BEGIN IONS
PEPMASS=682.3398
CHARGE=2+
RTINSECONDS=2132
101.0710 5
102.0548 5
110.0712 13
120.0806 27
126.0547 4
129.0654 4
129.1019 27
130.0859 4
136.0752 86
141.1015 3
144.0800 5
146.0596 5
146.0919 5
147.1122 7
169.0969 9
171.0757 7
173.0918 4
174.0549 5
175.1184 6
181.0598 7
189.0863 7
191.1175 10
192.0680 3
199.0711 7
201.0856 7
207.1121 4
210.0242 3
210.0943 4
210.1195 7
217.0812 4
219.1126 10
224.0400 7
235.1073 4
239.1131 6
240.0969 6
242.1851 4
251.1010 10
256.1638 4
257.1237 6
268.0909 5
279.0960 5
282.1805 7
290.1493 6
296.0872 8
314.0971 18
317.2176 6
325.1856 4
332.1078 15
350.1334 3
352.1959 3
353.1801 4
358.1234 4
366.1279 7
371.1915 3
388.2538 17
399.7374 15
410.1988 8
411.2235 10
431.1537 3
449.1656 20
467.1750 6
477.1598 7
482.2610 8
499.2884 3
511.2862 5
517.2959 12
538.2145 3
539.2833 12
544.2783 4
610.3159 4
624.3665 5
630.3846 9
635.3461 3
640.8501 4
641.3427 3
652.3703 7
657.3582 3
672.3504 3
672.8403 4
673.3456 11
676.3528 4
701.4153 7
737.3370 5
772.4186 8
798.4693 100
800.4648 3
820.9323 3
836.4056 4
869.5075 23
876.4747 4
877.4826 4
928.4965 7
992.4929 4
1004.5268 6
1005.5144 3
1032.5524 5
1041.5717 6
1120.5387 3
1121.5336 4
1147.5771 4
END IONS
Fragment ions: 147.1122 is y1+, 317.2176 is y3+, 388.2538 is y4+, 517.2959 is y5+, 630.3846 is y6+, 701.4153 is y7+, 798.4693 is y8+, 399.7374 is y8++, 869.5075 is y9+, 217.0812 is b2+, 332.1078 is b3+, 129.1019 is y1-H2O+, 130.0859 is y1-NH3+, 242.1851 is y2-H2O+, 499.2884 is y5-H2O+, 199.0711 is b2-H2O+, 314.0971 is b3-H2O+, 477.1598 is b4-H2O+, 102.0548 is a1+, 189.0863 is a2+, 101.0710 is internal AG-CO, 129.0654 is internal AG, 141.1015 is internal AP-CO, 169.0969 is internal AP, 173.0918 is internal EA-CO, 201.0856 is internal EA, 207.1121 is internal YA-CO, 235.1073 is internal YA, 251.1010 is internal DY-CO, 279.0960 is internal DY, 282.1805 is internal PAI, 350.1334 is internal DYA, 366.1279 is internal SDY, 371.1915 is internal IEAG, 411.2235 is internal PAIE, 482.2610 is internal PAIEA, 539.2833 is internal PAIEAG, 136.0752 is immonium Y
Top candidate: ESDYAPAIEAGIK
Estimated confidence: very high, 99%
Modifications: none
Formula: C60H94N14O22
Intensity explained: 58%
Bond coverage: 10 of 12
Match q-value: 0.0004
Neutral mass: 1362.665 Da

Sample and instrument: Enzymatic digestion was performed using trypsin. Tandem mass spectra were obtained on Q Exactive HF.